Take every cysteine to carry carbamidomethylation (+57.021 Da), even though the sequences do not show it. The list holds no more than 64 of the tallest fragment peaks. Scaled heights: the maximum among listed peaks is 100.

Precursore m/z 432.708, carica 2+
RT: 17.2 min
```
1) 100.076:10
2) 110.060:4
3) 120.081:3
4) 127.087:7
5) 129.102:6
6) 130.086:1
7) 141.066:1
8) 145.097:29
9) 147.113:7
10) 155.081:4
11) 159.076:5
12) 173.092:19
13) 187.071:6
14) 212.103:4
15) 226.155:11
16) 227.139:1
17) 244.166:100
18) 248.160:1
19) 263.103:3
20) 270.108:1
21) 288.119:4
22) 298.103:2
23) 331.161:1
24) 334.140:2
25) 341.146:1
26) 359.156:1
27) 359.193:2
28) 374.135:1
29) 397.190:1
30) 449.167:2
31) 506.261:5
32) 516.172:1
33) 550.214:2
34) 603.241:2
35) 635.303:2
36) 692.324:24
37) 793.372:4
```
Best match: ATGEFDPK
Chance of being right: 99%
Modified residues: none | Elemental formula: C38H57N9O14 | Monoisotopic mass: 863.4025 Da | Explained intensity: 90% | Measured neutral mass: 863.401 Da | Order not fixed by the main ion series: none
Annotation: y1 at 147.113; y2 at 244.166; y3 at 359.193; y4 at 506.261; y5 at 635.303; y6 at 692.324; y7 at 793.372; y7++ at 397.190; b2 at 173.092; b4 at 359.156; y1-H2O at 129.102; y1-NH3 at 130.086; y2-H2O at 226.155; y2-NH3 at 227.139; b2-H2O at 155.081; b3-H2O at 212.103; b4-H2O at 341.146; b6-H2O at 603.241; a2 at 145.097; a4 at 331.161; internal-TG-H2O at 141.066; internal-TG at 159.076; internal-GE at 187.071; internal-FD at 263.103; internal-TGE-H2O at 270.108; internal-TGE at 288.119; internal-GEF at 334.140; internal-GEFD at 449.167; imm(F) at 120.081

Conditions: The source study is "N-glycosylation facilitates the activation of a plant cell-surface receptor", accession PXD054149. This one is from Arabidopsis thaliana. Conditions of this sample: material: seedlings, MIK2-HA gel band; genotype: 35S::MIK2-HA overexpression; time: 2 weeks; medium: 1/2 MS plates; extract: anti-HA immunoprecipitation, in-gel trypsin digest. Proteins were cut into peptides with trypsin. Instrument: Orbitrap Fusion Lumos, HCD.